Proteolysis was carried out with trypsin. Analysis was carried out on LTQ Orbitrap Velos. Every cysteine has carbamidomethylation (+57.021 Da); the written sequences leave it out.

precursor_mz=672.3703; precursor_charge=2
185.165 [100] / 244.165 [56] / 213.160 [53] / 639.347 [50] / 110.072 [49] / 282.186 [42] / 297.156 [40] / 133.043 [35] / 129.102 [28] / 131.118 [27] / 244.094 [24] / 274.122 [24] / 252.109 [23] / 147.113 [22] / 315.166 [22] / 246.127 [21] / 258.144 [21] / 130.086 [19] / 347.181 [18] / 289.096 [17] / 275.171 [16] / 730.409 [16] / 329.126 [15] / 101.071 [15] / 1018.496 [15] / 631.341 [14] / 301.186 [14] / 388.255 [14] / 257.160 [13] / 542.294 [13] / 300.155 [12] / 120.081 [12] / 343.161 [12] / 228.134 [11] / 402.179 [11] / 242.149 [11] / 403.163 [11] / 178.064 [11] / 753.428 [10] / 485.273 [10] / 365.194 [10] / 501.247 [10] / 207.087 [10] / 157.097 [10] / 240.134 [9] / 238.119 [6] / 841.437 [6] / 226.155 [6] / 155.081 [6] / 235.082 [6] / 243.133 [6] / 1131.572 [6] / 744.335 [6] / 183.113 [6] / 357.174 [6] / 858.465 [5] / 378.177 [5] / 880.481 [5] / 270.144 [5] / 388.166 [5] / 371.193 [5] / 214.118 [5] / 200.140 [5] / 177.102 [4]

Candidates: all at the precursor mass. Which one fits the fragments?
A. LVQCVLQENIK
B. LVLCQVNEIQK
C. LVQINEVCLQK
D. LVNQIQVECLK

Candidate B, LVLCQVNEIQK. Matched b and y fragment ions: 5 for A, 9 for B, 5 for C and 3 for D.

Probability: 0.99
Fragment annotation:
y1 147.113
y2 275.171
y3 388.255
y5 631.341
y6 730.409
y7 858.465
y8 1018.496
y9 1131.572
b2 213.160
y1-H2O 129.102
y1-NH3 130.086
y2-H2O 257.160
y2-NH3 258.144
y7-NH3 841.437
a2 185.165
internal VNE 343.161
internal NEI 357.174
internal EIQ 371.193
internal CQV 388.166
internal LCQ 402.179
internal VLCQ 501.247
imm Q 101.071
imm C(cam) 133.043
Looks chimeric with: VSCLEIPGPSGPK (2+), giving y2 244.165, y3 301.186, y5 485.273, y6 542.294, y7 639.347